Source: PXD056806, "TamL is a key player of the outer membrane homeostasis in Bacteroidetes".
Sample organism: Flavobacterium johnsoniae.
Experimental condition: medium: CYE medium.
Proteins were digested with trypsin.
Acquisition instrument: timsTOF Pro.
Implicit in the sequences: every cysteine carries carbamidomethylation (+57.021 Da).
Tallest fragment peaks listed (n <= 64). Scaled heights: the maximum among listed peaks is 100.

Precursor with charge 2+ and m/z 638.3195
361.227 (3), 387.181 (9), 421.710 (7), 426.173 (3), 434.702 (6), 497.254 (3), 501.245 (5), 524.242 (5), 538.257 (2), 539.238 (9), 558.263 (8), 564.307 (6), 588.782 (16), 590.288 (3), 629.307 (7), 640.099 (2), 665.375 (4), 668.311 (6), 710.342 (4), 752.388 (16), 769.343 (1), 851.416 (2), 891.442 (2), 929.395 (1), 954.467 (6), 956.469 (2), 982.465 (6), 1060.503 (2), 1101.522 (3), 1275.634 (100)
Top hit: VTGEHSGTVNFK 0.99
Monoisotopic mass: 1274.6255 Da
Mass error: -0.8 ppm
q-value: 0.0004
Order not shown by the fragments: G3-E4, S6-T8, F11-K12
Annotation:
- y7, 752.388
- y10²⁺ +GEH, 538.257
- y11²⁺ +T, 588.782
- b4, 387.181
- b5 +H, 524.242
- b8 +SGT, 769.343
- b9²⁺ +V, 434.702
- b10 +N, 982.465
- precursor-H2O²⁺, 629.307